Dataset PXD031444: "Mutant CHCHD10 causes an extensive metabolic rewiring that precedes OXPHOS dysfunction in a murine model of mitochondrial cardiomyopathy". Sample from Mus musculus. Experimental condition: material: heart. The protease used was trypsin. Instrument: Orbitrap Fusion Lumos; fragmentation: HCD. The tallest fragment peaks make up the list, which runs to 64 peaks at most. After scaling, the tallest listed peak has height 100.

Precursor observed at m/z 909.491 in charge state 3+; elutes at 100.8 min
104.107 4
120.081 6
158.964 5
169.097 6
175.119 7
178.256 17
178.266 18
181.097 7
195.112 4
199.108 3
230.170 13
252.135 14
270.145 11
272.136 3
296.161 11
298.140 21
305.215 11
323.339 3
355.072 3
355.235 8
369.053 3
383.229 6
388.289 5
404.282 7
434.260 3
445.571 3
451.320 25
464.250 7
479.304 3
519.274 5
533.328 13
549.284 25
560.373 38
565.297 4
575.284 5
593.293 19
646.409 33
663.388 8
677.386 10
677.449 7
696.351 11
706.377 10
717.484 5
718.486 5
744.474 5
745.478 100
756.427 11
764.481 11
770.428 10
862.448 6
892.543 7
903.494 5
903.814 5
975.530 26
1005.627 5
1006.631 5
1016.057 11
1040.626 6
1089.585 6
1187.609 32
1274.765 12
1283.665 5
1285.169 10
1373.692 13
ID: [TMTpro]-EDFPQK[TMTpro]WPDLLTEMVNR (very high)
Elemental formula: C111[13C]14H194N26[15N]4O35S | Matched intensity: 27% | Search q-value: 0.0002 | Stretches of unproven order: P4-Q5, P8-D9, L11-E13, M14-N16
Interpreted peaks: immonium F 120.081 | y1 175.119 | y2-NH3 272.136 | cleaved tag 305.215 | b1 434.260 | y4 519.274 | b2 549.284 | b6^2 677.386 | b3 696.351 | b7^2 770.428 | y7 862.448 | y12^2 903.494 | precursor-NH3^3 903.814 | y8 975.530 | y14^2 1016.057 | y15^2 1089.585 | y10 1187.609 | y11 1373.692